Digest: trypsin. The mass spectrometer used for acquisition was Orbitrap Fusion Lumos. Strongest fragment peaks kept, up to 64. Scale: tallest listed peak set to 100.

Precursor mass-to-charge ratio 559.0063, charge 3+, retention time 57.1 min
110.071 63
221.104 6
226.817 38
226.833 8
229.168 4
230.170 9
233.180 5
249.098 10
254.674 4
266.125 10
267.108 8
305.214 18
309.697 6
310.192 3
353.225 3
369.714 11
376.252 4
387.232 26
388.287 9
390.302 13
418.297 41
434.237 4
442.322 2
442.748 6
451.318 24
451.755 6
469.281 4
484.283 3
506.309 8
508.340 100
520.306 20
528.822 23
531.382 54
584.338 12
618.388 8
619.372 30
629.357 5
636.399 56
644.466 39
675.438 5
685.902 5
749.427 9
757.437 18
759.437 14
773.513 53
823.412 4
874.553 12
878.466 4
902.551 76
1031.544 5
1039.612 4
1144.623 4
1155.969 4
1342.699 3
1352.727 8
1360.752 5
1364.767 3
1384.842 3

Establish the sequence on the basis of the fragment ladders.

The precursor has m/z 559.0063 and charge 3+, which gives a neutral mass of 1673.997 Da.

Reading from the C-terminal end, the y series starts at water plus a proton (19.018):
y1 451.318: +432.300 = K(+304.21)
y2 508.340: +57.022 = G
y3 636.399: +128.059 = Q
y? 1031.544: +395.145 = residues left unassigned
y? 1144.623: +113.079 = L/I
From the final y ion to the whole peptide (MH+): 530.38 = maybe L/I + L/I, after taking off the terminal +304.21

From the N-terminus, the b series, with one proton (1.007) as its origin:
b1 418.297: +417.290 = L/I with the terminal +304.21
b2 531.382: +113.085 = L/I
b3 644.466: +113.084 = L/I
b4 773.513: +129.047 = E
b5 902.551: +129.038 = E
b6 1039.612: +137.061 = H
Interval from the last b ion to the full peptide (MH+ less H2O): 617.38 = residues left unassigned

Match: (tmtpro)-ILLEEHQGK(tmtpro), calculated mass 1673.996 Da. These steps cannot tell L from I.

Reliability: near certain, 99%
Labelled peaks: y2 at 508.340; b5 at 902.551; immonium H at 110.071; y3 at 636.399; b2 at 531.382; b4 at 773.513; b1 at 418.297; b3 at 644.466; y3-NH3 at 619.372; y4++ at 387.232; y1 at 451.318; b6++ at 520.306; whole tag at 305.214; a1 at 390.302; a5 at 874.553; b7++ at 584.338; int(EH-H2O) at 249.098; int(HQ) at 266.125; y3-H2O at 618.388; int(EH) at 267.108; y5-H2O++ at 442.748; y5++ at 451.755; y8++ at 629.357; y6 at 1031.544; b6 at 1039.612; y7 at 1144.623; y2++ at 254.674; y3-NH3++ at 310.192